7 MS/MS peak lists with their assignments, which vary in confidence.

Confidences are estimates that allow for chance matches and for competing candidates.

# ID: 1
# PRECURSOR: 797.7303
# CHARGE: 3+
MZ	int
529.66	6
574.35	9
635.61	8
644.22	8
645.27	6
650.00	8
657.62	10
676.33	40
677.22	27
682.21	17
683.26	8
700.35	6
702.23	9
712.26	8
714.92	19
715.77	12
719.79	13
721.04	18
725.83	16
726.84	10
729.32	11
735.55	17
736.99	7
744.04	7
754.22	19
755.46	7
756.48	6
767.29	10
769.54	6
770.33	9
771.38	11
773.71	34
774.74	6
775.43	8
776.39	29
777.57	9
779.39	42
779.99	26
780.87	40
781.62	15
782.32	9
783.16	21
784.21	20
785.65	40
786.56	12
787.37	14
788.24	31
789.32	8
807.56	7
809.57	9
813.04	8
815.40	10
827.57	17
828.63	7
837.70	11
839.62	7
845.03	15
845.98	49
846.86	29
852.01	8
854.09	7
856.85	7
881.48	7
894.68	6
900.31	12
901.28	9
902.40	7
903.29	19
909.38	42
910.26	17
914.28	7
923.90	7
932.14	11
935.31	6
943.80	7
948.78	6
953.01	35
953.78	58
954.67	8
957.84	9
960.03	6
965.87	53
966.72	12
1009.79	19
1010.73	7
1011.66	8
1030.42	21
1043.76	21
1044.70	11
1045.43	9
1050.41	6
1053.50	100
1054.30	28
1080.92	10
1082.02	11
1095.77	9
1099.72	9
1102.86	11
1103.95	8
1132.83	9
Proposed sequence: unidentified

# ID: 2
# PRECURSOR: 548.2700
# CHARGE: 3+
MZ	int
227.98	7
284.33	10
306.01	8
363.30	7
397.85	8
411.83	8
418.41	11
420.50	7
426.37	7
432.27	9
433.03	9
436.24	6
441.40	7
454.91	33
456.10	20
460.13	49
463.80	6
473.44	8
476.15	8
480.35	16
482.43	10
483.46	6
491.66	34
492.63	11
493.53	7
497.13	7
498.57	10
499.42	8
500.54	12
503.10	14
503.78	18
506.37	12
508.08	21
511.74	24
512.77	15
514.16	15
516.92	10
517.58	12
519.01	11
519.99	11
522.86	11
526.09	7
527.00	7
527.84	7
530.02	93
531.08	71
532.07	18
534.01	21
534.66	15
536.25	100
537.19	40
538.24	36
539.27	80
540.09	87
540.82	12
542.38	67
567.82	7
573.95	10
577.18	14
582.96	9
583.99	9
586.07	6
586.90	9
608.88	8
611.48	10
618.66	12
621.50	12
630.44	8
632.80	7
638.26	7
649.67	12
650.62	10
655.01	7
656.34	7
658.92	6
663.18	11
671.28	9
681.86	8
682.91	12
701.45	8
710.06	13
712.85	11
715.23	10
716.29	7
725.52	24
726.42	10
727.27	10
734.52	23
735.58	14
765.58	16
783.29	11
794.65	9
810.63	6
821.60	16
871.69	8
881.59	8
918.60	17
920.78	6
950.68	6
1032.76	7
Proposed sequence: RDPIENPSLETEDK
ID confidence: 0.35
Runners-up: none of these [0.65]
Labelled peaks:
  542.38 precursor-H2O^3+
  460.13 y8^2+
  725.52 b6
  734.52 y6
  918.60 y8
  821.60 y7
  735.58 y6 iso1
  621.50 y5
  726.42 b6 iso1
  611.48 b5
  482.43 b4
  516.92 y9^2+
  363.30 b6^2+
  1032.76 y9

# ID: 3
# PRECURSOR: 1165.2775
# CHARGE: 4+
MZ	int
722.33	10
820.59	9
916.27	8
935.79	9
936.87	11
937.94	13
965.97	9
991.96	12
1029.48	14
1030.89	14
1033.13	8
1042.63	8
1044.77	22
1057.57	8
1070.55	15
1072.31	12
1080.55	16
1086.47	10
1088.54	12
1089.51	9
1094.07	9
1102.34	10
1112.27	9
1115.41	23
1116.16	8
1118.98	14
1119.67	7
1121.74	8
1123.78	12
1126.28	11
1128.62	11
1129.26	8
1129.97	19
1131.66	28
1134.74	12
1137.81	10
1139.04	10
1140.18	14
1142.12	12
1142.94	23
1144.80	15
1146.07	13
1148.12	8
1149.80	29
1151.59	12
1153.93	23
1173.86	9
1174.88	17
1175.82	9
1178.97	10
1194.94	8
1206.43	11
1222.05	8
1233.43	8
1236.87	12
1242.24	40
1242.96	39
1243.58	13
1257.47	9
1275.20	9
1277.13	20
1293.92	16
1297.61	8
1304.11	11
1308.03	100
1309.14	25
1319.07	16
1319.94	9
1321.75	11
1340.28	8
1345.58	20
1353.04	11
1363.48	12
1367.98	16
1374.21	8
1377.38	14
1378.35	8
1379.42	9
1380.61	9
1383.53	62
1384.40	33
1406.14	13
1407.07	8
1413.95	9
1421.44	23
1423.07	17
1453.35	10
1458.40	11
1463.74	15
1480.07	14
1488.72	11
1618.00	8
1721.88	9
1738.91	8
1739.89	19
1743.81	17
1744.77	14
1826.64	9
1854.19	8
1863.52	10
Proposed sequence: unassigned

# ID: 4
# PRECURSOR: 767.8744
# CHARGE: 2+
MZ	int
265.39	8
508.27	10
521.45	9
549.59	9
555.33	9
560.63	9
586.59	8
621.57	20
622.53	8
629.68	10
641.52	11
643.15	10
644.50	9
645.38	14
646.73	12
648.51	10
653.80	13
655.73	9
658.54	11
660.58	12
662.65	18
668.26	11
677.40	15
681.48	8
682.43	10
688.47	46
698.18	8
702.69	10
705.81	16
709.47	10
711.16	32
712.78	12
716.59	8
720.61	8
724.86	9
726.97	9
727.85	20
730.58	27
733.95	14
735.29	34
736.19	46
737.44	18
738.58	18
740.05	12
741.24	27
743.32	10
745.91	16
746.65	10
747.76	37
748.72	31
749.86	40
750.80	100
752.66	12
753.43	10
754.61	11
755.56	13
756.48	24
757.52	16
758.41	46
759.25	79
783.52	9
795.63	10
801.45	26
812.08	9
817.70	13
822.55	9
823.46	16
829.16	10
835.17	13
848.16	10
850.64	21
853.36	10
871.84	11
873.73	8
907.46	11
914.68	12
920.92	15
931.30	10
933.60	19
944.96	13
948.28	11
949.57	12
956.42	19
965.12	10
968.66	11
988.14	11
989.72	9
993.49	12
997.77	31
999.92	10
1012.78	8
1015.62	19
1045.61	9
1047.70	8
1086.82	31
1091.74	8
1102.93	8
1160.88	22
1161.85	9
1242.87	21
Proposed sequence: NPYYM(ox)YTGILQR
ID confidence: 0.40
Runners-up: none of these [0.60]
Labelled peaks:
  759.25 precursor-H2O^2+
  711.16 y11^2+
  997.77 y8
  1160.88 y9
  850.64 y7
  949.57 b7
  521.45 b4-NH3
  1161.85 y9 iso1
  586.59 y5
  1102.93 b9-NH3

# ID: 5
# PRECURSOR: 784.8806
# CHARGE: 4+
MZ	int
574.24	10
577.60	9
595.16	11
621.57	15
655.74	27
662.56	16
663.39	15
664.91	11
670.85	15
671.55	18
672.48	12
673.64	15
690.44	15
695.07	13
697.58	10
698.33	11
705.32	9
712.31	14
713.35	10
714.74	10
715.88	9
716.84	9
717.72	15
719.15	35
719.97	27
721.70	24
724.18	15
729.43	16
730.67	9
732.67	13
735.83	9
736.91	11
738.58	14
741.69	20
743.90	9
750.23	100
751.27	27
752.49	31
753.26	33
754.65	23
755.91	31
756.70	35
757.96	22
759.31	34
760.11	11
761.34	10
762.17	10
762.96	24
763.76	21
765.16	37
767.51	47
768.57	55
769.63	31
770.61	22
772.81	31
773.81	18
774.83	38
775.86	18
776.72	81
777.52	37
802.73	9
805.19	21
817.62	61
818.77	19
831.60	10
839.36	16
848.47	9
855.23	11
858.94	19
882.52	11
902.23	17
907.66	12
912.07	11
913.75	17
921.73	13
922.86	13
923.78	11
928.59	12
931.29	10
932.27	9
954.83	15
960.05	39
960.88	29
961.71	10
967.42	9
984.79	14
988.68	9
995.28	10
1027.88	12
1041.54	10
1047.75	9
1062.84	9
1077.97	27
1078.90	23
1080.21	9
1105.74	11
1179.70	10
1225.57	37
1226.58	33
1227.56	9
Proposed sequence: not identified

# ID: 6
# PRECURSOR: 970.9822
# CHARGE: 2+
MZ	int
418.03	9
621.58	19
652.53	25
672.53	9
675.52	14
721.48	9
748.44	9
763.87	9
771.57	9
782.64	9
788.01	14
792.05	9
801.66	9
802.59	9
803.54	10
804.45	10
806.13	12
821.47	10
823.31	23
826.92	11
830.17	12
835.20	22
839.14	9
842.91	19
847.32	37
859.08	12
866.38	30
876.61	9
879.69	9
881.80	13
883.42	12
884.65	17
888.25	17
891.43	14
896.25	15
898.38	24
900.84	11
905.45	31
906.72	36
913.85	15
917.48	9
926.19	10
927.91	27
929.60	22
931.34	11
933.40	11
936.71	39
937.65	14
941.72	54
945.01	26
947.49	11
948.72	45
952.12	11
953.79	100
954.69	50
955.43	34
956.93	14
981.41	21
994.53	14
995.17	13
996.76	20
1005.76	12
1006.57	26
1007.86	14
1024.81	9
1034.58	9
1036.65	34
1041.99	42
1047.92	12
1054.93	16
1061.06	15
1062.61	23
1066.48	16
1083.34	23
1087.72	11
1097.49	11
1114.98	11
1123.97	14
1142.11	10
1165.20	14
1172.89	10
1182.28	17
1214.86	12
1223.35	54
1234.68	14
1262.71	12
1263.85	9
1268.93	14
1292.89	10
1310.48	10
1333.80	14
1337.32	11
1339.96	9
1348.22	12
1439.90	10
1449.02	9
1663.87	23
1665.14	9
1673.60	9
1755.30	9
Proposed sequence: unidentified

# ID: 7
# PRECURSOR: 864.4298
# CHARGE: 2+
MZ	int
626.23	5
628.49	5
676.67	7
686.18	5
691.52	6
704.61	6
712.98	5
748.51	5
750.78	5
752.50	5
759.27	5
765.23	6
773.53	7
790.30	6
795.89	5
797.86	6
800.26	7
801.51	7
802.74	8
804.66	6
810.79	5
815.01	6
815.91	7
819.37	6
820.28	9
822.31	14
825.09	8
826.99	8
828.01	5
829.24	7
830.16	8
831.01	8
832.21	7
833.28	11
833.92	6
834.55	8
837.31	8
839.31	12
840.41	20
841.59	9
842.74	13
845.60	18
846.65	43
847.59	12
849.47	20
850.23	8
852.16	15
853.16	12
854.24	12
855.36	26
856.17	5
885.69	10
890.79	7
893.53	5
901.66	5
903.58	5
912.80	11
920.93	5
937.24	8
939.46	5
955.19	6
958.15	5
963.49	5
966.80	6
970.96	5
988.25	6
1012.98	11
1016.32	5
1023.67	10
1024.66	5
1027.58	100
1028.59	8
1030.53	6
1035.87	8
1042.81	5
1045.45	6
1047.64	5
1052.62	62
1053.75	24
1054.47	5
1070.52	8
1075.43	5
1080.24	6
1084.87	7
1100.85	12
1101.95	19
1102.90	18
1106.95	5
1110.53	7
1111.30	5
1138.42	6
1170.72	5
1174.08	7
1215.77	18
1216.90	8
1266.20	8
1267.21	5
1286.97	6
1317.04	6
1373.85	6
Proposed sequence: QLLSAYPSSYEQDVK
ID confidence: 0.30
Runners-up: none of these [0.70]
Labelled peaks:
  1052.62 y9
  855.36 precursor-H2O^2+
  1053.75 y9 iso1
  1215.77 y10
  1216.90 y10 iso1
  1110.53 b10
  773.53 b7

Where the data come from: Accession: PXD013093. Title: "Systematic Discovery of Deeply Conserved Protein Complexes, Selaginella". Sampled organism(s): Selaginella moellendorffii. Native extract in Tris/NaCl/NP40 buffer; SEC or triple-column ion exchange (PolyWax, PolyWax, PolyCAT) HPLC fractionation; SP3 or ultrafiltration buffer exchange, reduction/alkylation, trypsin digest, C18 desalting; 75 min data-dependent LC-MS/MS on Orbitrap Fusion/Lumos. Protease for the digest: trypsin. Which instrument? Orbitrap Fusion Lumos. Fragment masses are of low resolution, good to about 0.5 m/z.